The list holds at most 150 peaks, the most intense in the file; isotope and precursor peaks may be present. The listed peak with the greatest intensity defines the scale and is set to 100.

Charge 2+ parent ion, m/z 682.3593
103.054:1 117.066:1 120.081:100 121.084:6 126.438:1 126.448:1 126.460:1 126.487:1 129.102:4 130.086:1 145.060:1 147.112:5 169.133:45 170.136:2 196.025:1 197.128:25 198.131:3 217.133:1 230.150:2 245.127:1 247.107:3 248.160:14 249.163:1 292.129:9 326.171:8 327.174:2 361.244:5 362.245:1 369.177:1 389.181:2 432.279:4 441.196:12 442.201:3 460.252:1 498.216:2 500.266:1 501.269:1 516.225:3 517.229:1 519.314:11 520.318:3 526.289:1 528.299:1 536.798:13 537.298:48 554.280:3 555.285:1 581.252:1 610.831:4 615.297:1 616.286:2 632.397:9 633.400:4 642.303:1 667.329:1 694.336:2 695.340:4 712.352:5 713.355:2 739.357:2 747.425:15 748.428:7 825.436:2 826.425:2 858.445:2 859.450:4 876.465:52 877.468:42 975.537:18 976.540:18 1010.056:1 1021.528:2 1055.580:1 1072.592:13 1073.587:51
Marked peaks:
147.11 y(1)
248.16 y(2)
361.24 y(3)
432.28 y(4)
519.31 y(5)
632.40 y(6)
747.43 y(7)
876.47 y(8)
975.54 y(9)
1072.59 y(10)
536.80 y(10)^2+
145.06 b(2)
292.13 b(3)
389.18 b(4)
129.10 y(1)-H2O
130.09 y(1)-NH3
230.15 y(2)-H2O
117.07 a(2)
169.13 PV-CO internal
197.13 PV internal
217.13 FP-CO internal
245.13 FP internal
326.17 PVE internal
441.20 PVED internal
554.28 PVEDI internal
120.08 immonium F
121.08 immonium F 13C
170.14 PV-CO internal 13C
198.13 PV internal 13C
249.16 y(2) 13C
327.17 PVE internal 13C
362.25 y(3) 13C
442.20 PVED internal 13C
520.32 y(5) 13C
555.29 PVEDI internal 13C
633.40 y(6) 13C
748.43 y(7) 13C
877.47 y(8) 13C
976.54 y(9) 13C
Rank 1: SGFPVEDISAITK (confidence 0.99)
Mass error: +0.7 ppm; Backbone bonds with an ion: 11 of 12; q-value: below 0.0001; From protein: MGS-like domain-containing protein (SMACR_05730, A0A8S8ZBR0); Taxon: Sordaria macrospora; Termini: one end was not made by the enzyme

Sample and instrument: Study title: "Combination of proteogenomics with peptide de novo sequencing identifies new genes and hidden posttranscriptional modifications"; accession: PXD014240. The sample was sourced from Sordaria macrospora. Sample details: strain: R19027 (wild type); genotype: wild type; genome: PRJNA391581; material: mycelium; time: 7 days; medium: BMM liquid medium; method: trypsin digestion, pH 8. The sample was digested using trypsin.